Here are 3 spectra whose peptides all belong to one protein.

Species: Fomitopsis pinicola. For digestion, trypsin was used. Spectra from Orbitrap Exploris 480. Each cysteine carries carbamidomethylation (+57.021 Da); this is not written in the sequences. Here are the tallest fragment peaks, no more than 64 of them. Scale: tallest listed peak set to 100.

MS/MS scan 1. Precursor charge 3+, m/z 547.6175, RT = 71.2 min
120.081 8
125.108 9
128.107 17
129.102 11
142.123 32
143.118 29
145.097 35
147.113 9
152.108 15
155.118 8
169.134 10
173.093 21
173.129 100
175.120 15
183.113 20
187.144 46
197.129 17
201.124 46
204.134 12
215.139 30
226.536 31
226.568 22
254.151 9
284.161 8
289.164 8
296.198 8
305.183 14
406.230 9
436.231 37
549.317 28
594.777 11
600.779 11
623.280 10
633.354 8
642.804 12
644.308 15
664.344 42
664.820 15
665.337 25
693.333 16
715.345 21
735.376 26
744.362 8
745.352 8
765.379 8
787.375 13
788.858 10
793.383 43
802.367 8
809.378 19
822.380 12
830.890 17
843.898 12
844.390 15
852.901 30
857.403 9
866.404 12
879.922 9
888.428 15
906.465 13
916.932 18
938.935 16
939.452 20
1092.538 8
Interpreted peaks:
mz,ion
793.38,b8
664.34,b7
436.23,y3
143.12,a2
549.32,y4
735.38,y6
175.12,y1
906.47,b9
1092.54,b11
289.16,y2
120.08,imm. F
Matches: {"GLGLHEGEIADIFNR": 0.99}

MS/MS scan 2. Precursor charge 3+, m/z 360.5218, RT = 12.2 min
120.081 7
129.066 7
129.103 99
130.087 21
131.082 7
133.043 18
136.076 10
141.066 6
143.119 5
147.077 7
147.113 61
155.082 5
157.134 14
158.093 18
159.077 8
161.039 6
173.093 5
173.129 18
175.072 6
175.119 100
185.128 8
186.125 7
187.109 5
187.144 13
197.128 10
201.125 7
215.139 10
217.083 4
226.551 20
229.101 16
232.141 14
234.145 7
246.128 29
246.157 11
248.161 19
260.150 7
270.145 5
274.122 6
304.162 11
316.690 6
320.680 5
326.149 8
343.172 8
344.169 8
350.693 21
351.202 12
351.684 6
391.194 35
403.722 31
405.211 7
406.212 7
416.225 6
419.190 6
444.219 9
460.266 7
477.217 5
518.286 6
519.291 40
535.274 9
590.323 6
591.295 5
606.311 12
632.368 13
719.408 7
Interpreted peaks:
mz,ion
175.12,y1
519.29,y4
391.19,y3
403.72,y7++
246.13,a2
158.09,y1-NH3
133.04,a1
632.37,y5
351.20,y6-H2O++
304.16,y2
444.22,b8-H2O++
260.15,y4++
719.41,y6
460.27,y8++
274.12,b2
316.69,y5++
Matches: {"CLSSIKSER": 0.99}

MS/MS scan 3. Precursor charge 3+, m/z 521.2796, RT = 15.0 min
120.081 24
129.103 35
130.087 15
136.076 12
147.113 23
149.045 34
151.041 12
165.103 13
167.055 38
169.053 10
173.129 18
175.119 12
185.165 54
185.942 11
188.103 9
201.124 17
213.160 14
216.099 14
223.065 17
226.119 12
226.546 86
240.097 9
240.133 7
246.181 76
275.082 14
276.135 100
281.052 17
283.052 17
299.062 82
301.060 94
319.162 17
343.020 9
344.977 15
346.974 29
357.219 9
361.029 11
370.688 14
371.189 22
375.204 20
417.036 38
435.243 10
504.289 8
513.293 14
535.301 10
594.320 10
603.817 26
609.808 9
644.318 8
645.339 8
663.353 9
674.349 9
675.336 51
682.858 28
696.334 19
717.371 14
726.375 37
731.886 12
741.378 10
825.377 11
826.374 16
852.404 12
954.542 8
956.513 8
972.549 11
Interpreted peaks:
mz,ion
185.17,a2
675.34,y12++
129.10,y1-H2O
120.08,imm. F
147.11,y1
319.16,y3
130.09,y1-NH3
213.16,b2
852.40,y7
731.89,y13++
594.32,y5
357.22,b4
Matches: {"VISGPQKEEFKGDK": 0.99}

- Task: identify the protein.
  6-phosphogluconate dehydrogenase, decarboxylating (FOMPIDRAFT_1021897, S8G1G7, Fomitopsis schrenkii).

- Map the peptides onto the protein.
  GLGLHEGEIADIFNR (209-223), CLSSIKSER (290-298), VISGPQKEEFKGDK (304-317).

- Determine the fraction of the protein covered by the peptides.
  covered=38; length=491 residues; coverage=8%